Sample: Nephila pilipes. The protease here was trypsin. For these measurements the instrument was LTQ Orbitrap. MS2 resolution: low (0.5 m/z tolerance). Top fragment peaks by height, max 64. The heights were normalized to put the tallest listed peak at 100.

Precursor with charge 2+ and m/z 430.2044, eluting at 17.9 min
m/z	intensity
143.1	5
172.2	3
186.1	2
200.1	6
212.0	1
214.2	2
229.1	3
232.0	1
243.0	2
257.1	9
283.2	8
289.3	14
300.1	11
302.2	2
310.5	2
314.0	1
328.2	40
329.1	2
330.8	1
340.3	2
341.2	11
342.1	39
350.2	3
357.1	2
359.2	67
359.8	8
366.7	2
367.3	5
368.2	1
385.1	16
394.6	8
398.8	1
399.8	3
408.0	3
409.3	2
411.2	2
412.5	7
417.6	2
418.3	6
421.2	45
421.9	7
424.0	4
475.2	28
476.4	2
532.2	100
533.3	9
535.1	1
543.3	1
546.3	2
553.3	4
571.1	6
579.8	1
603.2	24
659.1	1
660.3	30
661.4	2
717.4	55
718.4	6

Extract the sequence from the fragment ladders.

The precursor's neutral mass is 858.394 Da, given m/z 430.2044 and charge 2+.

Reading the y ions from the C-terminus, with water plus a proton (19.018) as the start:
y ion 289.3: +270.3 = a gap that could be N + R
y ion 418.3: +129.0 = E
y ion 475.2: +56.9 = G
y ion 532.2: +57.0 = G
y ion 603.2: +71.0 = A
y ion 660.3: +57.1 = G
y ion 717.4: +57.1 = G
Delta mass, final y ion to intact peptide (MH+): 142.0 = a gap consistent with A + A

b ions, from the N-terminus, starting at a proton (1.007):
b2 143.1: +142.1 = a gap consistent with A + A
b3 200.1: +57.0 = G
b4 257.1: +57.0 = G
b5 328.2: +71.1 = A
b6 385.1: +56.9 = G
b ion 571.1: +186.0 = a gap that could be W, or A + D, or E + G, or S + V
MH+ - H2O - last b ion: 270.3 = a gap that could be N + R

Reading, N- to C-terminus: (142.1 Da)GGAGGE(270.3 Da) (unresolved stretches are given as masses).

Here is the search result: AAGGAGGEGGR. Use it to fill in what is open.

142.1 = AA (calculated 142.074)
270.3 = GGR (calculated 270.144)
Peptide mass: 858.394 Da (calculated).

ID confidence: 99%
Peaks accounted for:
b2 143.1
a3 172.2
b3 200.1
a4 229.1
b4 257.1
y3 289.3
y7^2 302.2
b5 328.2
y9-H2O^2 350.2
y9^2 359.2
b6 385.1
y10^2 394.6
y4 418.3
p-H2O^2 421.2
y5 475.2
y5 iso1 476.4
y6 532.2
y6 iso1 533.3
b8-H2O 553.3
b8 571.1
y7 603.2
y8 660.3
y8 iso1 661.4
y9 717.4
y9 iso1 718.4